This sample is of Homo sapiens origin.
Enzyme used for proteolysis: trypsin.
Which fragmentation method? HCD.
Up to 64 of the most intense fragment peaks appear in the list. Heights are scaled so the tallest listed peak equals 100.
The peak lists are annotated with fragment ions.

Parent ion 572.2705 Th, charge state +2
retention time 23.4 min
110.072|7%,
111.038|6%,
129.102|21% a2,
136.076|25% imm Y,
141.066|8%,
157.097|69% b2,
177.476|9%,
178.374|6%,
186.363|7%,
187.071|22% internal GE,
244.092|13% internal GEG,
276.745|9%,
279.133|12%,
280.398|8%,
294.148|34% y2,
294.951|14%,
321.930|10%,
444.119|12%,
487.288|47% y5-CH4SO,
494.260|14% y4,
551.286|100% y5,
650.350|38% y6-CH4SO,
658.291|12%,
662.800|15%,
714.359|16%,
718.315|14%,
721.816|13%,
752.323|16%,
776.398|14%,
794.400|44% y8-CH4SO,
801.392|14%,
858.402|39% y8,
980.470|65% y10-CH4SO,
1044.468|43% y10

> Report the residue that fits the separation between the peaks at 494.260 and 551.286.
For a gap of 57.026, the match is glycine (G), with residue mass 57.021.

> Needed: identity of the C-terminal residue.
Lysine (K)

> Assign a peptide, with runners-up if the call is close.
VGEGSYGTVM(+15.99)K
Confidence in the match: 99%
Not ruled out: none found